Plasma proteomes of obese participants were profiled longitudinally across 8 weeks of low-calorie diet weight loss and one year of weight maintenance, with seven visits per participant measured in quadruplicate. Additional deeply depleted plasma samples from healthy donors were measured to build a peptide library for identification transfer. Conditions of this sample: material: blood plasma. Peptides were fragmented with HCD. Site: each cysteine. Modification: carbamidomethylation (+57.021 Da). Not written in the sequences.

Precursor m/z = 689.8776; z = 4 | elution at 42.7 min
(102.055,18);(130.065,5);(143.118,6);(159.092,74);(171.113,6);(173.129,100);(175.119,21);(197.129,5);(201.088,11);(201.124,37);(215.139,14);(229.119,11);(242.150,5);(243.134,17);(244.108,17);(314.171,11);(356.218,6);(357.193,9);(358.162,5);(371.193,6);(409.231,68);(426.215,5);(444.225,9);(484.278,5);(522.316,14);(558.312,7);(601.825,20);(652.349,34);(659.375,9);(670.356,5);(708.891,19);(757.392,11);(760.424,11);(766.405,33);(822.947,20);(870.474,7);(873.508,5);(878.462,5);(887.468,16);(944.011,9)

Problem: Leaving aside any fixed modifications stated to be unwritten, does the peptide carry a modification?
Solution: Modifications to report: none.

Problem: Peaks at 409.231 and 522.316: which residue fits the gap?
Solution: Between the peaks lies a gap of 113.085, matching leucine or isoleucine (L/I), for which the residue mass is 113.084.

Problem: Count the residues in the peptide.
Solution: 24 residues in total.

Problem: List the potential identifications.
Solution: SLWGLAELLELDLTSNQLTHLPHR
Estimated probability: 99%

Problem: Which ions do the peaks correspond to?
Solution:
* 102.055 = Imm-E
* 143.118 = internal-GL-CO
* 159.092 = Imm-W
* 171.113 = internal-GL
* 173.129 = a2
* 175.119 = y1
* 197.129 = internal-LT-H2O
* 201.088 = internal-AE
* 201.124 = b2
* 215.139 = internal-LT
* 229.119 = internal-LD
* 242.150 = internal-QL
* 243.134 = internal-EL
* 244.108 = internal-WG
* 314.171 = internal-LAE
* 356.218 = internal-ELL
* 357.193 = internal-LWG
* 358.162 = internal-ELD
* 371.193 = internal-GLAE
* 409.231 = y3
* 426.215 = b4-H2O
* 444.225 = b4
* 522.316 = y4
* 558.312 = y9^2
* 601.825 = y10^2
* 652.349 = y11^2
* 659.375 = y5
* 708.891 = y12^2
* 757.392 = b7
* 760.424 = y6
* 766.405 = y13^2
* 822.947 = y14^2
* 870.474 = b8
* 873.508 = y7
* 878.462 = y15-H2O^2
* 887.468 = y15^2
* 944.011 = y16^2

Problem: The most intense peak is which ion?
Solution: m/z 173.129: a2, the first 2 residues (SL), charge 1+, minus CO.